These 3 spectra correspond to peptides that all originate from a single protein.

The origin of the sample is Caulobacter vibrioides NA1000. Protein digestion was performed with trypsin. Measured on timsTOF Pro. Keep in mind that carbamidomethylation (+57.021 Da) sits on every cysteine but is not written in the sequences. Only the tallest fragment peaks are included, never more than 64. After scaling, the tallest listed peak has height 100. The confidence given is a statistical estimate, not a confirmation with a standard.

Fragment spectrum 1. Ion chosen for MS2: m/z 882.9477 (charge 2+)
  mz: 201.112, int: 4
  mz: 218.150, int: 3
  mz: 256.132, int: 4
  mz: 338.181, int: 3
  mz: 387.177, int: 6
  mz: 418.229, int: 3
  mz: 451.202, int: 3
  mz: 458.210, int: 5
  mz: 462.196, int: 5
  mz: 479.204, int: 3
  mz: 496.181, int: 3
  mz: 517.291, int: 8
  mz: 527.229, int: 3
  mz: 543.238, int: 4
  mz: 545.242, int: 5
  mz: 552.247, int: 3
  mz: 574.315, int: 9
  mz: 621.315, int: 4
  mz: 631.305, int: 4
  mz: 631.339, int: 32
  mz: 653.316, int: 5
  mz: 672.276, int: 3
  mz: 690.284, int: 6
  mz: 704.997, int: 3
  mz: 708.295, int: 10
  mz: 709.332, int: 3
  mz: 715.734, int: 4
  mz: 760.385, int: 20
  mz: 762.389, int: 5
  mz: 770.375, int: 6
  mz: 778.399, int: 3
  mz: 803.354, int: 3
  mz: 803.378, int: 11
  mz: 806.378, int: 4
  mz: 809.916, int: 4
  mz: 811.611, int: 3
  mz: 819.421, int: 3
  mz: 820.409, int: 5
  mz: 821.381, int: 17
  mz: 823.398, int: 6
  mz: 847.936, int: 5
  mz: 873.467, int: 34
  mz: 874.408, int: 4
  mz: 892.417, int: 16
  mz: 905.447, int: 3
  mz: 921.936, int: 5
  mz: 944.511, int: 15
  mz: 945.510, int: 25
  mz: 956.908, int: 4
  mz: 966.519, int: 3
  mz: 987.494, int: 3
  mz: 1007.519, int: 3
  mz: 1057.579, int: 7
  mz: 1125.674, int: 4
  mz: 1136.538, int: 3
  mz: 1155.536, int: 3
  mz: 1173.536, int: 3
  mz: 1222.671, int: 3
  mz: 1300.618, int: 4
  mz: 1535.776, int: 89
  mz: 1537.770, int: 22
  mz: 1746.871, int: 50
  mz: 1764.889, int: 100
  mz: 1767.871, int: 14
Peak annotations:
* 218.150 = y2
* 418.229 = y4
* 458.210 = b5
* 517.291 = y5
* 527.229 = b6-H2O
* 545.242 = b6
* 574.315 = y6
* 631.339 = y7
* 690.284 = b7-H2O
* 708.295 = b7
* 760.385 = y8
* 803.378 = b8-H2O
* 809.916 = y16-H2O++
* 821.381 = b8
* 873.467 = y9
* 874.408 = b9-H2O
* 892.417 = b9
* 944.511 = y10
* 987.494 = b10-H2O
* 1057.579 = y11
* 1535.776 = y15
* 1764.889 = prec
Leading candidate: AGTPMSYLALEGGVEAAK (confidence 99%)

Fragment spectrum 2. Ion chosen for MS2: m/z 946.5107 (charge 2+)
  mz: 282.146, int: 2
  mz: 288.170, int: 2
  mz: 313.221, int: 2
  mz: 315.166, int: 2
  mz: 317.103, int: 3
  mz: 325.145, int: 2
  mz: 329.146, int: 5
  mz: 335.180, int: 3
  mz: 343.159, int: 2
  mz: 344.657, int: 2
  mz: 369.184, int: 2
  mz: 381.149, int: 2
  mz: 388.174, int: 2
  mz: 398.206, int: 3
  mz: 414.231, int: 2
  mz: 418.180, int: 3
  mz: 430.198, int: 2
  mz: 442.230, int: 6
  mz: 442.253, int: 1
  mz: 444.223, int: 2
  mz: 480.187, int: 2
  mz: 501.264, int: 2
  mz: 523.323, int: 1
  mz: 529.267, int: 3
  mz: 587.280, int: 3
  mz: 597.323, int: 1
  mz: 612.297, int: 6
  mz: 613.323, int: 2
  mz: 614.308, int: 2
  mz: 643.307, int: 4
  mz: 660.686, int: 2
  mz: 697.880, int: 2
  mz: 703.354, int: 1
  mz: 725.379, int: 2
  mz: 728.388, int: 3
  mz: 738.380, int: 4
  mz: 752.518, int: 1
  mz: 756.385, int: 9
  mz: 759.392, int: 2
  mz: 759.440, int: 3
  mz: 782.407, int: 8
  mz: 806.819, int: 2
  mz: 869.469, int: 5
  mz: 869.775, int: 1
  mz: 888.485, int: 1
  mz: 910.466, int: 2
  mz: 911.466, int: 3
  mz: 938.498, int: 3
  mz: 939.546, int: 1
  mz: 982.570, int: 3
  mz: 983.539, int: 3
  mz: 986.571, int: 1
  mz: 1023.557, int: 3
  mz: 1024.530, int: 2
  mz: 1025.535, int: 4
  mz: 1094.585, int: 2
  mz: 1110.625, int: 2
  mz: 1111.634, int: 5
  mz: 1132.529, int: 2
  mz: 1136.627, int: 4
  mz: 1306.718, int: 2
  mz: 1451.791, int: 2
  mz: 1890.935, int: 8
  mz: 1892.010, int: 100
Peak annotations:
* 315.166 = a4
* 325.145 = b4-H2O
* 329.146 = int. GGDV
* 343.159 = b4
* 442.230 = b5
* 501.264 = a6
* 529.267 = b6
* 612.297 = y5
* 643.307 = b8
* 725.379 = y6
* 738.380 = b9-H2O
* 756.385 = b9
* 782.407 = y7
* 869.469 = b10
* 910.466 = y8
* 911.466 = y8 isotope
* 982.570 = b11
* 1023.557 = y9
* 1110.625 = b12
* 1136.627 = y10
* 1306.718 = y12
* 1892.010 = prec
Leading candidate: IGGDVSGGLLLQGLNYSTK (confidence 99%)

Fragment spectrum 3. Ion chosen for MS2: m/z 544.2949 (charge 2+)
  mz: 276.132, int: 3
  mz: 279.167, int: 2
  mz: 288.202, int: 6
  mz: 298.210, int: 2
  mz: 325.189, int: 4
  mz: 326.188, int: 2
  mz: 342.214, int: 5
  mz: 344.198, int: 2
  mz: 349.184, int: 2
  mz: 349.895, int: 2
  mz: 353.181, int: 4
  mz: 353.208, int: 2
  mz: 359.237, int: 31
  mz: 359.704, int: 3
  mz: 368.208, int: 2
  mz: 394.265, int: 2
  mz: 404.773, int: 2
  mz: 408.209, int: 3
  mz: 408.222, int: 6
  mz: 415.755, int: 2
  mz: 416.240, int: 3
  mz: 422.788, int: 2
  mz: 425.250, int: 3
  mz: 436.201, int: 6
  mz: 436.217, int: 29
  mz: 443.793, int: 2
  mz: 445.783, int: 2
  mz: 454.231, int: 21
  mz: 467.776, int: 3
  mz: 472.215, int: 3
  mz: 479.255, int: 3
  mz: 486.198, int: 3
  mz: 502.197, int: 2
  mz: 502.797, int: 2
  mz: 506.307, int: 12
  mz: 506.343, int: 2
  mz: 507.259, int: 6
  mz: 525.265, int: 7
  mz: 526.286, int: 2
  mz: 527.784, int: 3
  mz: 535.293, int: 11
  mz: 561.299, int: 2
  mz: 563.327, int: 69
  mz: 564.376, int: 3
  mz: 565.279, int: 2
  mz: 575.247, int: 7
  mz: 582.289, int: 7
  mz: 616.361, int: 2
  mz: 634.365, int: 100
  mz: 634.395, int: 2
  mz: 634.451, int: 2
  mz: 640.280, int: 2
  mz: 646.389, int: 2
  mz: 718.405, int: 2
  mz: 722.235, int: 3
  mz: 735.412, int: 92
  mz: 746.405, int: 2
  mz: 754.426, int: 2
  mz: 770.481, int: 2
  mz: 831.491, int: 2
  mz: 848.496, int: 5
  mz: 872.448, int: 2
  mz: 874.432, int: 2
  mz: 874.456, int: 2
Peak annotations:
* 276.132 = int. AGF
* 288.202 = y2
* 342.214 = y3-NH3
* 353.181 = b4
* 359.237 = y3
* 368.208 = y7++
* 416.240 = y8-NH3++
* 436.217 = b5-H2O
* 454.231 = b5
* 506.307 = y4
* 507.259 = b6-H2O
* 525.265 = b6
* 535.293 = prec-H2O++
* 563.327 = y5
* 582.289 = b7
* 634.365 = y6
* 735.412 = y7
* 848.496 = y8
Leading candidate: (-17.03)-QGALTAGFALR (confidence 99%)

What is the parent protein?
Autotransporter protein (CCNA_00290, A0A0H3C5K7).

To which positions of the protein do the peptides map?
IGGDVSGGLLLQGLNYSTK (273-291), QGALTAGFALR (1042-1052), AGTPMSYLALEGGVEAAK (1053-1070).

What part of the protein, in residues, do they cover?
They cover 4% of the protein, 48 of its 1085 residues.